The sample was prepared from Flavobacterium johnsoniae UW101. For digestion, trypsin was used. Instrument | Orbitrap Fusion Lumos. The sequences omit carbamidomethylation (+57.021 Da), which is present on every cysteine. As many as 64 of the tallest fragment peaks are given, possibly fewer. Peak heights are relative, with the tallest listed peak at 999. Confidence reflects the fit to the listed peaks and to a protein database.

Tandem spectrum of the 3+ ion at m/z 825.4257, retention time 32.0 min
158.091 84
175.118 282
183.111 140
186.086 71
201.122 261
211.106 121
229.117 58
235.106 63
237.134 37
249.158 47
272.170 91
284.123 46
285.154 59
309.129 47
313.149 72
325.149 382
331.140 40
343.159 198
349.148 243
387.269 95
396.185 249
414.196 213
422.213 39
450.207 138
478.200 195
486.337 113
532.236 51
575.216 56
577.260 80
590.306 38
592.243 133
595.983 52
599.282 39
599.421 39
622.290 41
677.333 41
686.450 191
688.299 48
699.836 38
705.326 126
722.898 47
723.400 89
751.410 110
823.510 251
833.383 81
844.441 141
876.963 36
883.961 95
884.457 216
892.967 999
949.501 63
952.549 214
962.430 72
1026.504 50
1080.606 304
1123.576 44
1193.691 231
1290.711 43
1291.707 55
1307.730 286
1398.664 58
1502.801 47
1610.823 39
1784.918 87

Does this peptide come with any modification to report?
No, there is none to report.

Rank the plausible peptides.
EVNAYIPGEGHNLQEHSIVLVR
How sure: high

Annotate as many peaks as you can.
y1-NH3 at 158.091, y1 at 175.118, int(NA) at 186.086, a2 at 201.122, b2-H2O at 211.106, b2 at 229.117, int(AY) at 235.106, int(PGE) at 284.123, int(VNA) at 285.154, int(GHN) at 309.129, b3-H2O at 325.149, b3 at 343.159, int(NAY) at 349.148, y3 at 387.269, b4-H2O at 396.185, b4 at 414.196, int(GHNL) at 422.213, int(PGEGH) at 478.200, y4 at 486.337, b5 at 577.260, int(PGEGHN) at 592.243, y5 at 599.421, y6 at 686.450, y12(2+) at 722.898, y13(2+) at 751.410, y7 at 823.510, y15(2+) at 844.441, y16-H2O(2+) at 883.961, y16-NH3(2+) at 884.457, y16(2+) at 892.967, y17(2+) at 949.501, y8 at 952.549, y9 at 1080.606, y20(2+) at 1123.576, y10 at 1193.691, y11-NH3 at 1290.711, y11-NH3+i at 1291.707, y11 at 1307.730, y16 at 1784.918

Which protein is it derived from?
Small ribosomal subunit protein uS12 (rpsL, A5FMY5), residues 62 to 83.

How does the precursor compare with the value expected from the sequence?
Taking 825.4311 as the calculated m/z, the error equals -6.5 ppm.